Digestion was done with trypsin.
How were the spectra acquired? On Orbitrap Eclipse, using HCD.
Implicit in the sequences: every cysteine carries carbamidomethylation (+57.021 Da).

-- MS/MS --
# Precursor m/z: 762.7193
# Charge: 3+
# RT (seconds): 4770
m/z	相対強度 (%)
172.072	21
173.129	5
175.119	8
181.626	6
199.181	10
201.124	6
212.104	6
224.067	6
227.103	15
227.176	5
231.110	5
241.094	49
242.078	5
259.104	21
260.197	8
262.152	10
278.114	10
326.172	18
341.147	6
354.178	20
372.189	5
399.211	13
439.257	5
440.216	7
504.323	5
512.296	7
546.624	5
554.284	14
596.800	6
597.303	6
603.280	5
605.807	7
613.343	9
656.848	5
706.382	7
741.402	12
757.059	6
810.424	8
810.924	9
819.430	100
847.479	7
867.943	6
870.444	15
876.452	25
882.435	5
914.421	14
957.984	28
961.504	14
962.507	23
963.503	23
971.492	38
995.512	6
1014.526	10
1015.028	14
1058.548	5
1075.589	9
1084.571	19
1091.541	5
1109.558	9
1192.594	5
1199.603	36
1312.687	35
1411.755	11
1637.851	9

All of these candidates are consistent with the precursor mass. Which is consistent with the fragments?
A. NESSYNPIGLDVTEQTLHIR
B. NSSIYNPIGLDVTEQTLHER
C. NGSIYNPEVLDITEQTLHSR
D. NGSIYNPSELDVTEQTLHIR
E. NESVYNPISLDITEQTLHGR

The answer is NGSIYNPEVLDITEQTLHSR, option C. b and y ions matched: 1 for A, 1 for B, 22 for C, 9 for D and 1 for E.

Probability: 99%
Fragment matches:
172.07  b2
173.13  internal SI-CO
175.12  y1
201.12  internal SI
212.10  internal NP
227.10  internal PE
231.11  a3
241.09  b3-H2O
242.08  b3-NH3
259.10  b3
262.15  y2
278.11  internal YN
326.17  internal PEV
341.15  internal NPE
354.18  b4-H2O
372.19  b4
399.21  y3
439.26  internal PEVL
440.22  internal NPEV
512.30  y4
554.28  internal PEVLD
613.34  y5
656.85  y11^2
706.38  y12^2
741.40  y6
810.42  y14-H2O^2
810.92  y14-NH3^2
819.43  y14^2
867.94  y15-NH3^2
870.44  y7
876.45  y15^2
957.98  y16^2
971.49  y8
1014.53  y17^2
1015.03  y17^2 M+1
1084.57  y9
1199.60  y10
1312.69  y11
1411.76  y12
1637.85  y14